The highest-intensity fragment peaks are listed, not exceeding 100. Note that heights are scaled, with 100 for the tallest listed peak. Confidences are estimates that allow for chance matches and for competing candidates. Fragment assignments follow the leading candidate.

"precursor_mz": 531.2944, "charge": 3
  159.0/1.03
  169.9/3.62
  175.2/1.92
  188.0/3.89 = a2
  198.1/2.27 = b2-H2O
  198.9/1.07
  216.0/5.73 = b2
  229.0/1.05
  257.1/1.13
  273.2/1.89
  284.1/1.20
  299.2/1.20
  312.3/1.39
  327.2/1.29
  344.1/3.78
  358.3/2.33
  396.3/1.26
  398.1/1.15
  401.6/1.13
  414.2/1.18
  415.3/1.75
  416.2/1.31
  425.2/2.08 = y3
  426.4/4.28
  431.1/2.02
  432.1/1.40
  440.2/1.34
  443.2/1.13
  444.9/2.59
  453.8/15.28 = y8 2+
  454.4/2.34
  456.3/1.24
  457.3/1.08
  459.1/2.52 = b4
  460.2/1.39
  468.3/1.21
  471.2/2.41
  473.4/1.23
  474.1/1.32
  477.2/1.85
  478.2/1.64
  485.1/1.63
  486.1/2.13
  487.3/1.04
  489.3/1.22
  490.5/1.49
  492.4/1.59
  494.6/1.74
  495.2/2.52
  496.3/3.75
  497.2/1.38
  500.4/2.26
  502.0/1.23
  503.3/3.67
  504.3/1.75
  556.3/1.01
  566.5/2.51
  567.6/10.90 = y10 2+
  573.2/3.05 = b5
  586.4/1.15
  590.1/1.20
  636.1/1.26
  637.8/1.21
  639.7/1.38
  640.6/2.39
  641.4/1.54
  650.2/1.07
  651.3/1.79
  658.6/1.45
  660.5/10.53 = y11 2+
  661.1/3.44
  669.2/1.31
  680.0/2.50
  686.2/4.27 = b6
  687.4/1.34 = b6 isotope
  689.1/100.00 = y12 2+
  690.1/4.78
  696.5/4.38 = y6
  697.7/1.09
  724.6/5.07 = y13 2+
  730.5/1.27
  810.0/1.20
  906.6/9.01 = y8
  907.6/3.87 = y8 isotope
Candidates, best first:
1) (cam)-SAGWNIPIGTLLHR [40%]
2) (cam)-SAGWNIPIGTLIHR [40%]
These differ only by I and L, which have the same mass.

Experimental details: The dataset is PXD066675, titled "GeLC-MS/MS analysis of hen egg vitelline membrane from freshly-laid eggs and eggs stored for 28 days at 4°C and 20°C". Taxon: Gallus gallus. Experimental condition: strain: Lohmann Tradition laying hens; material: egg vitelline membrane; time: 28 days storage; treatment: storage at 4 °C. Proteins were digested with trypsin. Spectra from LTQ Orbitrap Velos. Expect fragment mass errors of up to 0.5 m/z.